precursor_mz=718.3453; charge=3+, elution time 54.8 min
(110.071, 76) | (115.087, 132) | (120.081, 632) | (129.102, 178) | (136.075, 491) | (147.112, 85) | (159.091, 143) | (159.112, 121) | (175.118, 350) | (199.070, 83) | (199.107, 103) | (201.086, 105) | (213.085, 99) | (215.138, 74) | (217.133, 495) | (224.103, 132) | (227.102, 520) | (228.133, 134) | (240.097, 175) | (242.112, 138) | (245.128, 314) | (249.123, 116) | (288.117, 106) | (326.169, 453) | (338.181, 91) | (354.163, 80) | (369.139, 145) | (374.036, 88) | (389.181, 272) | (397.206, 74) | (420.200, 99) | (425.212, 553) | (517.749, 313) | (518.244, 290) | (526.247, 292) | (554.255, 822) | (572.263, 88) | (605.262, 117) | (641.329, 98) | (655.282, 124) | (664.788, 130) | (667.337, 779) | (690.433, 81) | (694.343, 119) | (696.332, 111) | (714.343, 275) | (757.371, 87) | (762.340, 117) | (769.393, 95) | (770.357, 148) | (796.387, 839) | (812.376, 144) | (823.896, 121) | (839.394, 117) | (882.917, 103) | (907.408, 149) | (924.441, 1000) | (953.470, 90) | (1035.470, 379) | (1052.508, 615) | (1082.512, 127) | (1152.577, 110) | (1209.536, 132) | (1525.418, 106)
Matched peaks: y1 +R 175.118, y2 +Y 338.181, y3 +S 425.212, y4 +E 554.255, y5 +L 667.337, y6 +E 796.387, y7 +Q 924.441, y8 +Q 1052.508, b3 +GSP 242.112, b4 +F 389.181, b7 +PEV 714.343, y7-NH3 907.408, y8-NH3 1035.470, y8-H2O^2 517.749, y8-NH3^2 518.244, b3-H2O 224.103, b7-H2O 696.332, b11-H2O 1082.512, int PE-CO 199.107, int AE 201.086, int PF-CO 217.133, int PE 227.102, int VQ 228.133, int PF 245.128, int AES 288.117, int PEV 326.169, int PEVA 397.206, int PEVAE 526.247, int PFPEVA 641.329, imm F 120.081, imm Y 136.075
Rank 1: GSPFPEVAESVQQELESYR picked at isotope +1
Match probability: 0.90
Mods: none
Calculated mass: 2151.0120 Da
Intensity explained: 75%
Bond coverage: 11 of 18
Species: Homo sapiens
Neutral mass: 2152.014 Da (M+1 peak)
Order taken from the database: G1-P3, P5-V7, A8-V11

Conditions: Biological source: Homo sapiens. The protease used was trypsin. Ions fragmented via HCD.